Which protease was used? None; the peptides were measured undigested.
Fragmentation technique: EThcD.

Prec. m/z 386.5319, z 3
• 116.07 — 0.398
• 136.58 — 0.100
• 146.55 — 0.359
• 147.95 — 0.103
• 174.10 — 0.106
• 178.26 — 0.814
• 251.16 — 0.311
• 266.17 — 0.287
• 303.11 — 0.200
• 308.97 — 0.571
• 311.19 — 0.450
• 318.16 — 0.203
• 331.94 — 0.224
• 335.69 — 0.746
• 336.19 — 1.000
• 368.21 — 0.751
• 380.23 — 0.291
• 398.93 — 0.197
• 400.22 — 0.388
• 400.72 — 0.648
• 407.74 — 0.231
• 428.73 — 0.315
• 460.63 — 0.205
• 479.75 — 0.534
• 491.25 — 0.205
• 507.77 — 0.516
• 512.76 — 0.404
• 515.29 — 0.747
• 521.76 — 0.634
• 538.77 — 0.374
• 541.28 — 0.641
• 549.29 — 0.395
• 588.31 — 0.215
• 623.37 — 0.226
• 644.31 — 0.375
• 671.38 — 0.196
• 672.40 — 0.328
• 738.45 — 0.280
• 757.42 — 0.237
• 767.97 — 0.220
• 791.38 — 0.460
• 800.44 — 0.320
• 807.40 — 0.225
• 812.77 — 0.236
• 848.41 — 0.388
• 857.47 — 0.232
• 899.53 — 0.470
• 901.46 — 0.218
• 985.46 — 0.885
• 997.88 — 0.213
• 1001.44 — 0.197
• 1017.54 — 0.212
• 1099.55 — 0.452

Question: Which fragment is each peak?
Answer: y1 = 116.07; y3 = 318.16; y7 = 807.40; z6 = 644.31; z7 = 791.38; z8 = 848.41; z9 = 985.46; b9++ = 521.76; c2 = 311.19; c3 = 368.21; c4 = 515.29; c5 = 671.38; c5++ = 336.19; c6 = 800.44; c6++ = 400.72; c8++ = 479.75; b9-H2O++ = 512.76; a2 = 266.17

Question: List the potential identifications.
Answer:
#1 RHGFREGTTP (confidence 99%)